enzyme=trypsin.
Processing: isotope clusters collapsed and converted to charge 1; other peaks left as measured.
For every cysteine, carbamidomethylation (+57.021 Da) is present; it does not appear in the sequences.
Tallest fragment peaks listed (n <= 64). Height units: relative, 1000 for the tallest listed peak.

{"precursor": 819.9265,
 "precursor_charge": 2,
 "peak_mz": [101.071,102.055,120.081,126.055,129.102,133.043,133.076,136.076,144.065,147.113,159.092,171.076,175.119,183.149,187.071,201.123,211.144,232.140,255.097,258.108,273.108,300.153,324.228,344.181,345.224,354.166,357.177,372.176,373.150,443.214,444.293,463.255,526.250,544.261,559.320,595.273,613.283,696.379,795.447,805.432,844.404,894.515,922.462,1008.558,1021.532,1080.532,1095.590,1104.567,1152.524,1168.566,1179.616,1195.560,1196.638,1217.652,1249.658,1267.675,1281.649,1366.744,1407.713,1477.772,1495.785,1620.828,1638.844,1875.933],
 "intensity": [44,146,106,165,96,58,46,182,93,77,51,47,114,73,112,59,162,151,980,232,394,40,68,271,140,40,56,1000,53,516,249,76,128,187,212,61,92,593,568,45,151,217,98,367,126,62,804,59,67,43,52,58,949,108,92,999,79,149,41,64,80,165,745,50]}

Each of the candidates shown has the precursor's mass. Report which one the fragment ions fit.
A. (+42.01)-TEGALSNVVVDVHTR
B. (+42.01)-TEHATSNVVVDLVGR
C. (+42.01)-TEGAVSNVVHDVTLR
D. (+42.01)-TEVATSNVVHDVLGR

D: (+42.01)-TEVATSNVVHDVLGR. Matched b and y fragment ions: 5 for A, 11 for B, 5 for C and 23 for D.

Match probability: 0.99
Assignments:
102.055,Imm-E
144.065,b1
175.119,y1
232.140,y2
255.097,b2-H2O
273.108,b2
300.153,EVA internal
344.181,a3
345.224,y3
354.166,b3-H2O
372.176,b3
443.214,b4
444.293,y4
526.250,b5-H2O
544.261,b5
559.320,y5
613.283,b6-H2O
696.379,y6
795.447,y7
844.404,b8
894.515,y8
1008.558,y9
1080.532,b10
1095.590,y10
1179.616,y11-NH3
1195.560,b11
1196.638,y11
1249.658,y12-H2O
1267.675,y12
1366.744,y13
1407.713,b13
1477.772,y14-H2O
1495.785,y14
1638.844,precursor